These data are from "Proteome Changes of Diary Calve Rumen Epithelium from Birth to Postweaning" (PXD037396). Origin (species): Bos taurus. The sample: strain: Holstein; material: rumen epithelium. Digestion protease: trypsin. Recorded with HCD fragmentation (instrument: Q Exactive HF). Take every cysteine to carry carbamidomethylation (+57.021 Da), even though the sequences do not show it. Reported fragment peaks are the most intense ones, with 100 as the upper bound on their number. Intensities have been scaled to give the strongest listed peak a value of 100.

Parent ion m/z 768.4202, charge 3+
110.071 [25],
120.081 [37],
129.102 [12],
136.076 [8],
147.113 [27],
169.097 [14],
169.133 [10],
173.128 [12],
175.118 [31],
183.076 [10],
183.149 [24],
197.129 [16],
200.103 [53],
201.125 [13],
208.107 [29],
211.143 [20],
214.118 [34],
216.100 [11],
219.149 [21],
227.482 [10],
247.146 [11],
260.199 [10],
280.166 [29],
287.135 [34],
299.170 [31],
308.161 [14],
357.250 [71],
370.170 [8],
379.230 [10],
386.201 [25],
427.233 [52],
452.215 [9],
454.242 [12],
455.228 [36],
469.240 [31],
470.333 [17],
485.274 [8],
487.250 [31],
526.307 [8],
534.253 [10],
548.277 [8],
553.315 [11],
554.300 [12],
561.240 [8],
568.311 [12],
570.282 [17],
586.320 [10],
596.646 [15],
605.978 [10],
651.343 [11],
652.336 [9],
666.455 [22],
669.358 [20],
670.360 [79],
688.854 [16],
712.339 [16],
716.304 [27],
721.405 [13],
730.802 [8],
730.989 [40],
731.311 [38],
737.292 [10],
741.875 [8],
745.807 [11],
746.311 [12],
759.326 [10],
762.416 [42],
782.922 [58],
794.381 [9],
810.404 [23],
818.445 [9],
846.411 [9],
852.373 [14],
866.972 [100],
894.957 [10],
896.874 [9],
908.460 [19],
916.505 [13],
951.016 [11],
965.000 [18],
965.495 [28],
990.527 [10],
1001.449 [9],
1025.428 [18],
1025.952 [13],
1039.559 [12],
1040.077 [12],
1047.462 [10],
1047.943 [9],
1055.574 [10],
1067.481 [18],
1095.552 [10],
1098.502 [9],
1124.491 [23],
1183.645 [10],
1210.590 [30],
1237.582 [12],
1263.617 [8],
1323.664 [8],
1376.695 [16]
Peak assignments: y1 +K at 147.113, y2 +L at 260.199, y3 +P at 357.250, y4 +L at 470.333, y6 +PV at 666.455, y10 at 1183.645, y14++ at 782.922, y15++ +A at 818.445, y16++ +P at 866.972, y17++ +V at 916.505, y1-H2O at 129.102, b2-H2O at 208.107, b3-NH3 at 308.161, b4-H2O at 454.242, b4-NH3 at 455.228, b5-H2O at 553.315, b5-NH3 at 554.300, b7-H2O at 721.405, b15-H2O++ at 810.404, b17-H2O++ at 908.460, b18-H2O++ at 965.000, b18-NH3++ at 965.495, precursor-H2O+++ at 762.416, imm H at 110.071, imm F at 120.081
Likeliest peptide: QPVFVPAPGQVQETHPVLPLK with a sodium ion in place of a proton (+21.982 Da) (unlocalised)
Confidence: highly likely
Protein match: Involucrin (IVL, A0ABI0P6Q9)
Residues: 384-404